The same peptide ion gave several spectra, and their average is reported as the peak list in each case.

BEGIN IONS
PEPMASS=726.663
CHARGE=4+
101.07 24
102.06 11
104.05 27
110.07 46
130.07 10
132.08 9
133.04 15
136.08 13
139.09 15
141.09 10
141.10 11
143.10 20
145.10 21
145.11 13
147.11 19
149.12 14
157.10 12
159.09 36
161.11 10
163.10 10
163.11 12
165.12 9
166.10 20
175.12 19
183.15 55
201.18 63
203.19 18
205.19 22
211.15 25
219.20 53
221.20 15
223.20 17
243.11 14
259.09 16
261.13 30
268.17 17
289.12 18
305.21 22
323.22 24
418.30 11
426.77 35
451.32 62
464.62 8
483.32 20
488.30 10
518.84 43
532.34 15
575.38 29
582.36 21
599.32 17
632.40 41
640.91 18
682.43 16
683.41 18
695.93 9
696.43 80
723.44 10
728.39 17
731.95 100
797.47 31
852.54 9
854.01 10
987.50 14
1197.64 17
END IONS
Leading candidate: (itraq8)-K(itraq8)DLALNQAMIPLGSC(cam)TMK(itraq8)
Posterior probability: 0.99
Formula: C105[13C]21H219N32[15N]3O35S3; Theoretical neutral mass: 2902.6211 Da; Share of listed intensity explained: 45%; From protein: Glycine dehydrogenase (decarboxylating) (gcvP, P33195); Species: Escherichia coli
Marked peaks: 101.07 imm(Q); 104.05 imm(M); 133.04 imm(C(cam)); 268.17 internal PLG; 305.21 intact tag; 426.77 b2++; 451.32 y1; 483.32 b3++; 518.84 b4++; 575.38 b5++; 582.36 y2; 599.32 y8++; 632.40 b6++; 683.41 y3; 696.43 b7++; 723.44 b8-NH3++; 731.95 b8++; 797.47 b9++; 852.54 b2; 854.01 b10++; 987.50 y6; 1197.64 y8

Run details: organism=Escherichia coli. Peptide fragmentation: HCD.